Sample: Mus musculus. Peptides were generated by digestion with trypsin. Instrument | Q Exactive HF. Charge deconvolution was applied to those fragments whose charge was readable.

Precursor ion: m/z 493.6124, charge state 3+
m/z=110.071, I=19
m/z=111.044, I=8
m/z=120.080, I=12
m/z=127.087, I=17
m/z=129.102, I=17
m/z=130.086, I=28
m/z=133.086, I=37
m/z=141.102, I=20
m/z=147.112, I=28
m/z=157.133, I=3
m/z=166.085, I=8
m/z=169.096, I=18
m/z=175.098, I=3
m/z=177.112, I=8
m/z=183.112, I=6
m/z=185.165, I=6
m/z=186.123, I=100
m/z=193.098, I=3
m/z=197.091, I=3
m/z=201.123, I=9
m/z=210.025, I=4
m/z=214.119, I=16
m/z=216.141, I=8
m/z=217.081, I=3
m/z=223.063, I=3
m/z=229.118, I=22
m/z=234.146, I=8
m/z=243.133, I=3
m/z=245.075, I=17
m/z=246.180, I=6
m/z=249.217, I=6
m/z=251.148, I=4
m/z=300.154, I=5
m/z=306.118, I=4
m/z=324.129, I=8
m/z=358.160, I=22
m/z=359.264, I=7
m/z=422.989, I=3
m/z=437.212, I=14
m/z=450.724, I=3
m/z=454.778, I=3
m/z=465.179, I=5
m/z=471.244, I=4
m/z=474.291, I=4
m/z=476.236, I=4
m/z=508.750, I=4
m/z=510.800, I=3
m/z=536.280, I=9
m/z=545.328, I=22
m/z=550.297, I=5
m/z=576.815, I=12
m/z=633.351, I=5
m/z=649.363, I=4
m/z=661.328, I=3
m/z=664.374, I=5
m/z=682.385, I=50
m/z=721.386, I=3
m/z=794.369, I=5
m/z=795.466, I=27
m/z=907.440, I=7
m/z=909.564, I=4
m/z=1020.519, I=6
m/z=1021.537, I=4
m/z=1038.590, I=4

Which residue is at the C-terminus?
K = lysine.

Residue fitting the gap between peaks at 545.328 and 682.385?
The spacing comes out at 137.057. That corresponds to histidine (H), residue mass 137.059.

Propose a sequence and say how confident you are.
NVLDELLHADLVK, very high, 99%

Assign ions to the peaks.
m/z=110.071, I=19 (immonium H)
m/z=111.044, I=8 (none)
m/z=120.080, I=12 (none)
m/z=127.087, I=17 (none)
m/z=129.102, I=17 (y_1-H2O)
m/z=130.086, I=28 (y_1-NH3)
m/z=133.086, I=37 (none)
m/z=141.102, I=20 (none)
m/z=147.112, I=28 (y_1)
m/z=157.133, I=3 (none)
m/z=166.085, I=8 (none)
m/z=169.096, I=18 (none)
m/z=175.098, I=3 (none)
m/z=177.112, I=8 (none)
m/z=183.112, I=6 (none)
m/z=185.165, I=6 (none)
m/z=186.123, I=100 (a_2)
m/z=193.098, I=3 (none)
m/z=197.091, I=3 (b_2-NH3)
m/z=201.123, I=9 (int LD-CO)
m/z=210.025, I=4 (none)
m/z=214.119, I=16 (b_2)
m/z=216.141, I=8 (none)
m/z=217.081, I=3 (int DE-CO)
m/z=223.063, I=3 (none)
m/z=229.118, I=22 (int LD)
m/z=234.146, I=8 (none)
m/z=243.133, I=3 (int EL)
m/z=245.075, I=17 (int DE)
m/z=246.180, I=6 (y_2)
m/z=249.217, I=6 (none)
m/z=251.148, I=4 (int LH)
m/z=300.154, I=5 (int ADL)
m/z=306.118, I=4 (none)
m/z=324.129, I=8 (int HAD)
m/z=358.160, I=22 (int LDE)
m/z=359.264, I=7 (y_3)
m/z=422.989, I=3 (none)
m/z=437.212, I=14 (int LHAD)
m/z=450.724, I=3 (none)
m/z=454.778, I=3 (y_8^2+)
m/z=465.179, I=5 (none)
m/z=471.244, I=4 (int LDEL)
m/z=474.291, I=4 (y_4)
m/z=476.236, I=4 (none)
m/z=508.750, I=4 (none)
m/z=510.800, I=3 (none)
m/z=536.280, I=9 (none)
m/z=545.328, I=22 (y_5)
m/z=550.297, I=5 (none)
m/z=576.815, I=12 (y_10^2+)
m/z=633.351, I=5 (y_11^2+)
m/z=649.363, I=4 (none)
m/z=661.328, I=3 (none)
m/z=664.374, I=5 (y_6-H2O)
m/z=682.385, I=50 (y_6)
m/z=721.386, I=3 (none)
m/z=794.369, I=5 (none)
m/z=795.466, I=27 (y_7)
m/z=907.440, I=7 (none)
m/z=909.564, I=4 (none)
m/z=1020.519, I=6 (none)
m/z=1021.537, I=4 (none)
m/z=1038.590, I=4 (none)

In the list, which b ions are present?
b2.

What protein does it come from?
EF-hand domain-containing family member B (Efhb, Q8CDU5), residues 836 to 848.